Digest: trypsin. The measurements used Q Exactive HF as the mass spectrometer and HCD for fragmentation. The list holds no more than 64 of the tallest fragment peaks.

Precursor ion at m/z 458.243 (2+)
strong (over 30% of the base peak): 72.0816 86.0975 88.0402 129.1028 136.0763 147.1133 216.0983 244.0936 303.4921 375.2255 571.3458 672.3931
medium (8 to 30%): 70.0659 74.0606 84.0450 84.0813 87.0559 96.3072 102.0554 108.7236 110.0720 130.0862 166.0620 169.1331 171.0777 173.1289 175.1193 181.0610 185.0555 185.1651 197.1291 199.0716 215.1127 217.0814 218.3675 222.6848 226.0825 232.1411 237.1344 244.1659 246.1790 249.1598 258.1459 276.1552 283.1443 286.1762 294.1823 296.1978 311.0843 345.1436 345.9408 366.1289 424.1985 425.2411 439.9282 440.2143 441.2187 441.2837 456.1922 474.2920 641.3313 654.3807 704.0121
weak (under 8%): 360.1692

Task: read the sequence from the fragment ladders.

A precursor at m/z 458.243 with charge 2+ means a neutral mass of 914.471 Da.

The y series goes from the C-terminus, and its starting value is water plus a proton (19.018):
y1 147.1133: +128.0955 = K
y2 276.1552: +129.0419 = E
y3 375.2255: +99.0703 = V
y4 474.2920: +99.0665 = V
y5 571.3458: +97.0538 = P
y6 672.3931: +101.0473 = T
Difference between MH+ and the last y ion: 243.09 = a gap, perhaps D + Q, or E + N, or G + W

b series read N-terminus first; origin at a proton (1.007):
b2 244.0936: +243.0863 = a gap, perhaps D + Q, or E + N, or G + W
b3 345.1436: +101.0500 = T

So far the sequence reads <gap 243.0863>TPVVEK, with masses in place of the unread parts.

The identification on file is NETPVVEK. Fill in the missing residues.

243.0863 = NE (calculated 243.086)
Peptide mass: 914.471 Da (calculated).

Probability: 99%
Annotated peaks:
| m/z | ion |
|---|---|
| 571.3458 | y5 |
| 147.1133 | y1 |
| 216.0983 | a2 |
| 129.1028 | y1-H2O |
| 672.3931 | y6 |
| 244.0936 | b2 |
| 375.2255 | y3 |
| 72.0816 | imm. V |
| 87.0559 | a1 |
| 276.1552 | y2 |
| 74.0606 | imm. T |
| 102.0554 | imm. E |
| 70.0659 | imm. P |
| 130.0862 | y1-NH3 |
| 226.0825 | b2-H2O |
| 84.0813 | imm. K-NH3 |
| 197.1291 | int PV |
| 84.0450 | imm. E-H2O |
| 296.1978 | int PVV |
| 425.2411 | int PVVE |
| 474.2920 | y4 |
| 654.3807 | y6-H2O |
| 258.1459 | y2-H2O |
| 286.1762 | y5^2 |
| 345.1436 | b3 |
| 169.1331 | int PV-CO |